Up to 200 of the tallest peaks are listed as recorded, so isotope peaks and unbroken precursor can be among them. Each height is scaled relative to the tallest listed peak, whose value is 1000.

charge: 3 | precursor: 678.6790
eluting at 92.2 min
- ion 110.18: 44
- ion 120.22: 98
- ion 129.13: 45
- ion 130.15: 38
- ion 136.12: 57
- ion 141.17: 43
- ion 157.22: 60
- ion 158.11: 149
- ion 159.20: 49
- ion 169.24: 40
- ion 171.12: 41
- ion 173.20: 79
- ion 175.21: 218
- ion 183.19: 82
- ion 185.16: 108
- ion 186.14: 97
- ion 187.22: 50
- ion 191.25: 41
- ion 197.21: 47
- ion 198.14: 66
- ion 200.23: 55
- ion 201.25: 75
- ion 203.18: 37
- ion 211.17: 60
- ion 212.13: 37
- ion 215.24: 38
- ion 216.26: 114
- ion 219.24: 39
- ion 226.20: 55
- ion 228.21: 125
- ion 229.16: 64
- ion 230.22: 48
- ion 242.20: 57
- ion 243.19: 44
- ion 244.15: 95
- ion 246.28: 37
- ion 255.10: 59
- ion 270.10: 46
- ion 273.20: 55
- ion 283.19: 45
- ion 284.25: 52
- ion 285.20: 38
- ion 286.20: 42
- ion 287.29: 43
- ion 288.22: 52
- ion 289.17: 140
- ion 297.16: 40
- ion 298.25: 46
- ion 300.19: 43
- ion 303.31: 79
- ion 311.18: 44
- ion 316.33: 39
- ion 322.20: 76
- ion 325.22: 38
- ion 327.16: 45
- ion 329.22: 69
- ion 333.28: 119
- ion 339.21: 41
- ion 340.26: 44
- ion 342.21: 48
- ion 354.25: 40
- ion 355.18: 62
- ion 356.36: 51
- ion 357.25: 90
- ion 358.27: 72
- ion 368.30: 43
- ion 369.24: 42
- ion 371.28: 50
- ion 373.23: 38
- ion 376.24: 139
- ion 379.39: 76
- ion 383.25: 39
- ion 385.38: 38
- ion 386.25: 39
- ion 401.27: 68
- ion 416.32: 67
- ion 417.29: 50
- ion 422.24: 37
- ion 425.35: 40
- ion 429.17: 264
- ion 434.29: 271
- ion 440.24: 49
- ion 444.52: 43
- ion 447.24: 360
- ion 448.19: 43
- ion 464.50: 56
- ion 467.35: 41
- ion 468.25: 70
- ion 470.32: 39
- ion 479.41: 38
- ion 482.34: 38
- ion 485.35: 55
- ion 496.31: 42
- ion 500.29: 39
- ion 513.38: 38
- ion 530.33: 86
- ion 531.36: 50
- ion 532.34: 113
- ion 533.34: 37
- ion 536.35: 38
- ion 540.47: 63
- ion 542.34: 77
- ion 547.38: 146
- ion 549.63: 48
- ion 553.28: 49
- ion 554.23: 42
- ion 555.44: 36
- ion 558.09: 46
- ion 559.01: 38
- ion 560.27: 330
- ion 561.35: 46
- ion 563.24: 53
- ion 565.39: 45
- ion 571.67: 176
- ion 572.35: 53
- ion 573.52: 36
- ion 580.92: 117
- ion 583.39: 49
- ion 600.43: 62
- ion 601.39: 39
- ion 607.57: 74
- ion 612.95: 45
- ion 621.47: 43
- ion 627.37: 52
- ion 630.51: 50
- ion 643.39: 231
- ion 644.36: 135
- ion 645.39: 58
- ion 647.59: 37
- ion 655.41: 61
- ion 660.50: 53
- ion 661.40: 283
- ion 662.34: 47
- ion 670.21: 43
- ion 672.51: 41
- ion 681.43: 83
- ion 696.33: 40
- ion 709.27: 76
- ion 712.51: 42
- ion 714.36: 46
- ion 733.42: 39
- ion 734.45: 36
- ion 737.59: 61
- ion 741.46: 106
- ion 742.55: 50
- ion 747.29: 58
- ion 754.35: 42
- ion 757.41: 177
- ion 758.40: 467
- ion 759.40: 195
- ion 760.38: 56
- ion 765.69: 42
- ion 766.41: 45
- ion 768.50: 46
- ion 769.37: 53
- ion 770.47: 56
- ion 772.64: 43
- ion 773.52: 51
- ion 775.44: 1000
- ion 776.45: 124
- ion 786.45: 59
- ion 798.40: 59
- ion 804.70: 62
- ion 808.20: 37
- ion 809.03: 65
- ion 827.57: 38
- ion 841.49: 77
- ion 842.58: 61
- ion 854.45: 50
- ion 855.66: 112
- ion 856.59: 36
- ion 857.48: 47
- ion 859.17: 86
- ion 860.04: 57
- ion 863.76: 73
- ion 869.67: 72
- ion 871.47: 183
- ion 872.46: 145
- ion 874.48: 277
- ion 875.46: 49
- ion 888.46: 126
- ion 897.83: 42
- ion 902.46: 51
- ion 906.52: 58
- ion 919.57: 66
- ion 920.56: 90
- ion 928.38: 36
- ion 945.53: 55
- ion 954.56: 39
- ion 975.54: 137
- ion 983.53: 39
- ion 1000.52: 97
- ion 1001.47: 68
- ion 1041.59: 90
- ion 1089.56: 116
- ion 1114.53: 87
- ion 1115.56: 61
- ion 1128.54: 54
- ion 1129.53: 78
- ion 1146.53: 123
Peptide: [Delta:H(2)C(2)]-FDSAITNLGNTVTNLNSAR
Confidence in the match: 0.80
Neutral mass: 2033.015 Da
Assignments: 120.22 -> imm. F; 158.11 -> y_1-NH3; 175.21 -> y_1; 228.21 -> y_2-H2O; 246.28 -> y_2; 289.17 -> b_2; 333.28 -> y_3; 376.24 -> b_3; 429.17 -> b_4-H2O or y_4-H2O; 447.24 -> y_4 or b_4; 530.33 -> b_10(2+); 532.34 -> a_5; 560.27 -> b_5 or y_5; 580.92 -> b_11(2+); 643.39 -> b_6-H2O; 661.40 -> b_6; 662.34 -> b_6+i; 757.41 -> b_7-H2O or y_7-H2O; 758.40 -> b_7-NH3 or y_7-NH3; 775.44 -> y_7; 776.45 -> y_7+i; 871.47 -> b_8-NH3; 874.48 -> y_8; 875.46 -> y_8+i; 888.46 -> b_8; 945.53 -> b_9; 975.54 -> y_9; 1089.56 -> y_10; 1146.53 -> y_11

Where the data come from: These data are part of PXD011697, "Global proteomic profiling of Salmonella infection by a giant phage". Sample conditions: organism: Salmonella enterica serovar Typhimurium; material: cells; medium: M9CA medium with glucose. The protein sample was treated with trypsin for digestion. Instrument used: Orbitrap Fusion Lumos. Fragments were measured at unit resolution, so match them within 0.5 m/z.